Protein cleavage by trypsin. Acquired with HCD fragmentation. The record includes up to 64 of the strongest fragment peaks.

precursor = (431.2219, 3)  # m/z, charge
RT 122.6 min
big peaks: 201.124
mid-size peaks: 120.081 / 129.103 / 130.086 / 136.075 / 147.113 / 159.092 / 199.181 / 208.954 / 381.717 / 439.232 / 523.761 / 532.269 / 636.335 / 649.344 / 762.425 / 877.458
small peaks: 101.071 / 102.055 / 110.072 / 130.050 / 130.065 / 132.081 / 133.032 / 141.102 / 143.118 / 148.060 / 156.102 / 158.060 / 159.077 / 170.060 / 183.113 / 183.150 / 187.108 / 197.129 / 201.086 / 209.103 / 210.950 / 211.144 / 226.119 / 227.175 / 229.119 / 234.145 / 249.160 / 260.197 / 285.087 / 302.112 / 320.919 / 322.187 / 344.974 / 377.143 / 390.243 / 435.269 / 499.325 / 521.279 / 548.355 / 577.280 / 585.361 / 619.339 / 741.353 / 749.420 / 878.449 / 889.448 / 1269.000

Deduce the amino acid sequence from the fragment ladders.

The 3+ precursor at m/z 431.2219 corresponds to a neutral mass of 1290.644 Da.

y series, reading in from the C-terminus, initial value water plus a proton (19.018):
y1 147.113: +128.095 = K
y2 234.145: +87.032 = S
y3 390.243: +156.098 = R
y4 521.279: +131.036 = M
y5 649.344: +128.065 = Q
y6 762.425: +113.081 = L/I
y7 877.458: +115.033 = D
Between the last y ion and the whole peptide (MH+): 414.19 = an unread stretch

Combined: [gap 414.19]DLQMRSK. These steps give only the mass of each gap. Any L could be I.

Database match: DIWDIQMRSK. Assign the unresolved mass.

The gap of 414.19 is DIW, calculated 414.190.
Whole peptide: calculated 1290.639 Da, measured 1290.644.

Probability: 0.99
Assignments: 147.113 is y1 | 234.145 is y2 | 390.243 is y3 | 521.279 is y4 | 649.344 is y5 | 762.425 is y6 | 381.717 is y6²⁺ | 877.458 is y7 | 439.232 is y7²⁺ | 532.269 is y8²⁺ | 229.119 is b2 | 129.103 is y1-H2O | 130.086 is y1-NH3 | 523.761 is y8-NH3²⁺ | 201.124 is a2 | 302.112 is int. WD | 101.071 is imm(Q) | 159.092 is imm(W)